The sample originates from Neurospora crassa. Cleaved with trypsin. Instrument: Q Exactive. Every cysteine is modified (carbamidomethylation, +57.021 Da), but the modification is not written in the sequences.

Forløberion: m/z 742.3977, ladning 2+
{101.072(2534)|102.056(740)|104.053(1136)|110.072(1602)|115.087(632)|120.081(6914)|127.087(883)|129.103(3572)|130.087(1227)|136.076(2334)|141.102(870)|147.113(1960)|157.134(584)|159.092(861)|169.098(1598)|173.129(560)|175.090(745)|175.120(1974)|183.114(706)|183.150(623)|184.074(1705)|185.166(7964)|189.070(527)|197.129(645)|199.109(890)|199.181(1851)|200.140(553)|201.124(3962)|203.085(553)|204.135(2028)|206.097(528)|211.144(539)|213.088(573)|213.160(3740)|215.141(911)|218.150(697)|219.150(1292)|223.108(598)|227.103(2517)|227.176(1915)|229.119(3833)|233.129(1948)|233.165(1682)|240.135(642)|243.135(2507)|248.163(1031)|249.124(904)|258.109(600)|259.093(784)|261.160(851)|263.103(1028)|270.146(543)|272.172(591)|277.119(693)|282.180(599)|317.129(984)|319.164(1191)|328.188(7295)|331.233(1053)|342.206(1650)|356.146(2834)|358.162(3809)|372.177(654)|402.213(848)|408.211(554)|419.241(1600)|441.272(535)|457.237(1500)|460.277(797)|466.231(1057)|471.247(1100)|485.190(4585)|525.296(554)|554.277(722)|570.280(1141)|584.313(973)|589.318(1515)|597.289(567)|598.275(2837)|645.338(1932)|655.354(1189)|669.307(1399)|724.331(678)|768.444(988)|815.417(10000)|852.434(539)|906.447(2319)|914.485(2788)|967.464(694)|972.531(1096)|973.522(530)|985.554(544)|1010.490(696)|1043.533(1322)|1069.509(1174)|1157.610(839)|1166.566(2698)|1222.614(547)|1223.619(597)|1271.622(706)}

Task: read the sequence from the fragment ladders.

A neutral mass of 1482.781 Da follows from the precursor at m/z 742.3977 with charge 2+.

The y series is read from the C-terminus and starts from water plus a proton (19.018):
y1 147.113: +128.095 = K
y2 218.150: +71.037 = A
y3 331.233: +113.083 = L/I
y4 460.277: +129.044 = E
y5 589.318: +129.041 = E
y7 815.417: +226.099 = a gap that fits E + P (order open)
y8 914.485: +99.068 = V
y9 1043.533: +129.048 = E
What remains between the final y ion and the whole peptide (MH+)? 440.26 = residues not identified by this step

Beginning at a proton (1.007), read the b ions from the N-terminus:
b2 213.160: +212.153 = a gap that fits L/I + V (order open)
b3 328.188: +115.028 = D
b4 441.272: +113.084 = L/I

Together the steps give <212.153>DLEV<226.099>EELAK, with each open stretch written as its mass. Any L could be I.

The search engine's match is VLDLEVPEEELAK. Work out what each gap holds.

VL accounts for the 212.153 gap (calc. 212.152).
PE accounts for the 226.099 gap (calc. 226.095).
Calculated mass 1482.782 Da; observed 1482.781 Da.

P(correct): 99%
Fragment ions: imm. E 102.056, y1-H2O 129.103, y1-NH3 130.087, y1 147.113, a2 185.166, y2-H2O 200.140, y2-NH3 201.124, b2 213.160, y2 218.150, b3 328.188, y3 331.233, internal PEE 356.146, internal DLE 358.162, internal EEL 372.177, y7++ 408.211, b4 441.272, y4 460.277, internal LDLE 471.247, internal PEEE 485.190, y5 589.318, internal PEEEL 598.275, internal PEEELA 669.307, y7 815.417, y8 914.485, y9 1043.533